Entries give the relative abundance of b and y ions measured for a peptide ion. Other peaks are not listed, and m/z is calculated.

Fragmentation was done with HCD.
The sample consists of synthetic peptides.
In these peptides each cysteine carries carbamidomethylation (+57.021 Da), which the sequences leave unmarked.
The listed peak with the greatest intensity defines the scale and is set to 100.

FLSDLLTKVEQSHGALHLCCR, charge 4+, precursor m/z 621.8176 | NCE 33
175.119 23 y1
261.160 36 b2
348.192 7 b3
373.165 7 y5++
463.219 6 b4
493.737 18 y8++
495.180 21 y3
562.266 14 y9++
565.612 8 y14+++
599.295 14 y15+++
605.782 15 y10++
608.264 23 y4
636.989 13 y16+++
669.811 7 y11++
674.684 30 y17+++
713.026 12 y18+++
734.333 22 y12++
742.037 100 y19+++
745.323 25 y5
779.732 17 y20+++
783.867 48 y13++
847.914 40 y14++
858.407 13 y6
898.438 61 y15++
929.444 14 y7
954.980 23 y16++
986.466 29 y8
1011.522 7 y17++
1112.552 6 y19++

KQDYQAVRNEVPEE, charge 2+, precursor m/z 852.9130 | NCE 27
257.161 3 b2
277.103 4 y2
372.188 7 b3
374.156 100 y3
473.224 4 y4
535.251 2 b4
552.283 1 b9++
616.805 15 b10++
663.310 2 b5
666.339 34 b11++
714.865 6 b12++
734.347 1 b6
779.386 11 b13++
788.866 1 y13++
833.415 3 b7
872.411 6 y7
971.479 3 y8
989.516 1 b8
1042.516 5 y9
1103.559 1 b9
1170.575 3 y10
1232.602 8 b10
1331.670 28 b11
1333.638 4 y11
1448.665 3 y12
1576.724 1 y13

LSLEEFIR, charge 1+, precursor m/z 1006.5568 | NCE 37
175.119 100 y1
201.123 20 b2
288.203 8 y2
314.207 5 b3
435.271 39 y3
443.250 13 b4
564.314 39 y4
572.293 14 b5
719.361 9 b6

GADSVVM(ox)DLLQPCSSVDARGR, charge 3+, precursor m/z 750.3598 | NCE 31
129.066 14 b2
175.119 21 y1
230.143 4 y4++
244.093 14 b3
331.125 23 b4
430.193 12 b5
459.279 32 y4
552.764 70 y10++
616.794 29 y11++
673.336 33 y12++
729.878 63 y13++
787.391 59 y14++
860.909 64 y15++
910.443 100 y16++
959.977 21 y17++
1003.493 13 y18++
1104.521 5 y10